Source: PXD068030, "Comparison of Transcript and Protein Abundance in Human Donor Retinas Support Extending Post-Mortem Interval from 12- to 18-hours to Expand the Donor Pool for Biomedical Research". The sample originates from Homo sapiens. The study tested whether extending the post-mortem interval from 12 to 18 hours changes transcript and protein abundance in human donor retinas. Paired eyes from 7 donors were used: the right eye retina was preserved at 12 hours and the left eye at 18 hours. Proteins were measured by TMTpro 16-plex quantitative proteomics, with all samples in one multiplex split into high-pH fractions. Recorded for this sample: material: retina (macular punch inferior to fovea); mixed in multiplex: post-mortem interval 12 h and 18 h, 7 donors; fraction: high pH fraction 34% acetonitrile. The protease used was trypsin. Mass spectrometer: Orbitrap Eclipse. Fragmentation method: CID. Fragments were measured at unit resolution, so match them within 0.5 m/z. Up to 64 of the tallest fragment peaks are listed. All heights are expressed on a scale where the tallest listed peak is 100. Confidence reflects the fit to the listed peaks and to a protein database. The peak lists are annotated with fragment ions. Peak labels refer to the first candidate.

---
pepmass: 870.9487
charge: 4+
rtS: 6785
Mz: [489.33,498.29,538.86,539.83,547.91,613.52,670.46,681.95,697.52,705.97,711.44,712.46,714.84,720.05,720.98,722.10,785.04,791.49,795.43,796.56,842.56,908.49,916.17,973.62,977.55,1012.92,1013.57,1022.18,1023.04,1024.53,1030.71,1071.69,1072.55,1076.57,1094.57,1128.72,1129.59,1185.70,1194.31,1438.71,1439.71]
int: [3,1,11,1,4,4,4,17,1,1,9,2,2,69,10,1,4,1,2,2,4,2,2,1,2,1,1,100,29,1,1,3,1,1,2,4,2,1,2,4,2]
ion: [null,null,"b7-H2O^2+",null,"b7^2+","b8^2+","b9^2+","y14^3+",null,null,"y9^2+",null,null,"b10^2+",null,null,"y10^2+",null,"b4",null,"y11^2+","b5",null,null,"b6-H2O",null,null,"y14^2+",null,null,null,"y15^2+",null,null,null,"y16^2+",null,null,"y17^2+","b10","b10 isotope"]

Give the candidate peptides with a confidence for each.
{"[TMTpro]-VDYILSVMNVPDFDFPPEFYEHAK[TMTpro]": "high"}

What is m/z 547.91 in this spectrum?
It is b7^2+ at m/z 547.91: the first 7 residues (VDYILSV), charge 2+.